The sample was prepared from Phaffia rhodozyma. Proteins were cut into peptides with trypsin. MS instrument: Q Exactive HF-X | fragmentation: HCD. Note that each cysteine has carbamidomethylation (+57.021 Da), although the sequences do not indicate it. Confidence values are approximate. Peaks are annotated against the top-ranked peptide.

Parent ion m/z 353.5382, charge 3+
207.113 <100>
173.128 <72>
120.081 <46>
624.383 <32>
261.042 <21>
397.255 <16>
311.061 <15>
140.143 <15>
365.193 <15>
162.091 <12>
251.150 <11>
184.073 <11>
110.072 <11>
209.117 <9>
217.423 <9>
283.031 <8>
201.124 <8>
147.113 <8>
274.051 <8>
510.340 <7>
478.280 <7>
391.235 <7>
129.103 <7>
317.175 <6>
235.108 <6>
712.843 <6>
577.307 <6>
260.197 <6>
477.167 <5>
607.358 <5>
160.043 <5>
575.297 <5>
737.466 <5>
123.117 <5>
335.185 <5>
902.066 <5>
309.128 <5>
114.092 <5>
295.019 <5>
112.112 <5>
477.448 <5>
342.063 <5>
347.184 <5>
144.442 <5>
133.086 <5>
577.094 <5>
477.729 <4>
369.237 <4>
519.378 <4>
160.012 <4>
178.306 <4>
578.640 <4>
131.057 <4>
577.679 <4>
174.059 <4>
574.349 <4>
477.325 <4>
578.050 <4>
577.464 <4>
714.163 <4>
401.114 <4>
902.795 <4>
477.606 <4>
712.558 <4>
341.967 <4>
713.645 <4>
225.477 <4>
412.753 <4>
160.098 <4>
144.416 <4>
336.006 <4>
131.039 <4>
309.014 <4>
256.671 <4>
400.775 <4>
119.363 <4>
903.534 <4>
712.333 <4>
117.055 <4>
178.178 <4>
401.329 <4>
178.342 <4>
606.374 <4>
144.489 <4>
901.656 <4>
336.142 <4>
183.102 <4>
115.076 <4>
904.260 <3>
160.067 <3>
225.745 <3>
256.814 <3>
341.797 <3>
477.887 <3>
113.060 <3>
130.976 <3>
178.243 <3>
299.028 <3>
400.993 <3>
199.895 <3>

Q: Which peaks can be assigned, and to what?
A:
ion	m/z
a2	207.113
imm. F	120.081
y5	624.383
y3	397.255
internal-NLH	365.193
imm. H	110.072
y1	147.113
y4	510.340
internal-LNLH	478.280
y1-18	129.103
b2	235.108
y2	260.197
y5-17	607.358
y6	737.466
y6(2+)	369.237
y7(2+)	412.753

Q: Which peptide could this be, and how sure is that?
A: SFSLNLHLK
Probability correct: 0.99

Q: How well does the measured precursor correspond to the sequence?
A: m/z calculated: 353.5380. Resulting error: +0.7 ppm.

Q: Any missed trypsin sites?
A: No, none.

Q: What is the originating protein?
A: Arrestin-like N-terminal domain-containing protein (A0A0F7SUH4), residues 388 to 396.

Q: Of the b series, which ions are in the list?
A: b2.